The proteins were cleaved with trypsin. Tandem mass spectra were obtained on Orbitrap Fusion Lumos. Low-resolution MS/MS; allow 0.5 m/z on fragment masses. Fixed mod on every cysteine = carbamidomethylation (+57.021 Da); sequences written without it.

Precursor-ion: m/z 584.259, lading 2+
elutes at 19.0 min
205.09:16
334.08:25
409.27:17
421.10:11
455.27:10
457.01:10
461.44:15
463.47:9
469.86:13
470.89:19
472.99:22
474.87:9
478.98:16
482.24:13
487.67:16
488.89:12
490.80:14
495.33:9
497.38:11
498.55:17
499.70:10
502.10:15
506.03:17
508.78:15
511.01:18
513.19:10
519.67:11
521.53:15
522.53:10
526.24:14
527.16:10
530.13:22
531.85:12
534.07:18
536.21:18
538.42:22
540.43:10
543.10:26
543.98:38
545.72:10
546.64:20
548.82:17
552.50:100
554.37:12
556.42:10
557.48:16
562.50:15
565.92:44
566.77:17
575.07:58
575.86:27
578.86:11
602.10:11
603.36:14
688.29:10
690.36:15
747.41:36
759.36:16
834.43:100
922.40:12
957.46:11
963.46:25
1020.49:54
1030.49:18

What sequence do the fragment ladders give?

Converting the precursor at m/z 584.259 (2+) to neutral mass gives 1166.503 Da.

y series, C-terminal end first, starting from the mass of water plus a proton (19.018):
y(n) 409.27: +390.25 = a gap that this step does not resolve
y(n) 603.36: +194.09 = a gap (could be G + H, or P + P, in either order)
y(n) 690.36: +87.00 = S
y(n) 747.41: +57.05 = G
y(n) 834.43: +87.02 = S
y(n) 963.46: +129.03 = E
y(n) 1020.49: +57.03 = G
Delta (MH+ - last y): 147.02 = maybe F, or M(+15.99)

Here is the b series, read from the N-terminus and starting from a proton (1.007):
b2 205.09: +204.08 = a gap (could be F + G, or G + M(+15.99), in either order)
b3 334.08: +128.99 = E
b4 421.10: +87.02 = S
b(n) 759.36: +338.26 = a gap that this step does not resolve
b(n) 922.40: +163.04 = Y
Whole peptide (MH+, less water) minus the last b ion: 227.10 = a gap (could be A + R, or K/Q + V, or L/I + N, in either order)

Together the steps give <147.02>GESGS<194.09>Y<227.10>, with each open stretch written as its mass.

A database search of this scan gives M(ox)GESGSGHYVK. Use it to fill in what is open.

147.02: M(ox), 147.035 by calculation
194.09: GH, 194.080 by calculation
227.10: VK, 227.163 by calculation
Peptide mass: 1166.503 Da (calculated).

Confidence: confident
Peak labels:
834.43  y8
575.07  precursor-H2O++
1020.49  y10
747.41  y7
963.46  y9
334.08  b3
409.27  y3
759.36  b8
205.09  b2
690.36  y6
603.36  y5
482.24  y9++
922.40  b9
421.10  b4